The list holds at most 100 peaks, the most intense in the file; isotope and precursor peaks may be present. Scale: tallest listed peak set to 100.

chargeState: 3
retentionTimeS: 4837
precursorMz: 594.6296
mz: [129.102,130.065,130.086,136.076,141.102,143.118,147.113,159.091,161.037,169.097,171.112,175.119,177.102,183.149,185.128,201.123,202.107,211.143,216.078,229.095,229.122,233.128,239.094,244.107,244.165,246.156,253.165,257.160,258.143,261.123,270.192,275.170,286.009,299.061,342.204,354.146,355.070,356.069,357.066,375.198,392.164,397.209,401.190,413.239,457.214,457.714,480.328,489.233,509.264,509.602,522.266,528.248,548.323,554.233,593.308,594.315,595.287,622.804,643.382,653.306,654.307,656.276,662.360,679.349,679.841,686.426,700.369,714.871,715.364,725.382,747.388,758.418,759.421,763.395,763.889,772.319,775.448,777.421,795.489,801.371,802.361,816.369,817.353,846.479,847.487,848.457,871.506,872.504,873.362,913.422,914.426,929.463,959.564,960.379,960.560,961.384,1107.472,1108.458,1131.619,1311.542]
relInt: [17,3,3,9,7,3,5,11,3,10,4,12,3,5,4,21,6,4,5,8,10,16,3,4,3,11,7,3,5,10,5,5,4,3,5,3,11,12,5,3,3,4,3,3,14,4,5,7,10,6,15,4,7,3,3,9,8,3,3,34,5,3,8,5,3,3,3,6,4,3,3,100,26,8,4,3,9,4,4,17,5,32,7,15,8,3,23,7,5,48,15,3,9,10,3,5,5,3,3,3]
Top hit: C(+39.99)IPALDSLKPANEDQK
Conf.: 40%
Interpreted peaks:
129.102	y1-H2O
130.086	y1-NH3
147.113	y1
257.160	y2-H2O
258.143	y2-NH3
275.170	y2
354.146	b3
401.190	y7++
509.264	y14+++
509.602	y14+++ iso1
622.804	y11++
679.349	y12++
714.871	y13++
763.395	y14++
801.371	y7
929.463	y8

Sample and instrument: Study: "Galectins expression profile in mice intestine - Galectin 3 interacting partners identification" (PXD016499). Sample: Mus musculus. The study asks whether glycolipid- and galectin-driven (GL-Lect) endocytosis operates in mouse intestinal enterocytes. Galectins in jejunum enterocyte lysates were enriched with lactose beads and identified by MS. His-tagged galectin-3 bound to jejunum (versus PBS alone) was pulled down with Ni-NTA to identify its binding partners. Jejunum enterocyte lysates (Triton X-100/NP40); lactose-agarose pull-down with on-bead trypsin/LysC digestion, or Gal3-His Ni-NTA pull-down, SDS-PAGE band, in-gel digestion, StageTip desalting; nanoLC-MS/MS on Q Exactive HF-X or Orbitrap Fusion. Sample conditions: strain: C57BL/6; material: jejunum enterocytes. Digest: trypsin. Fragmentation by HCD.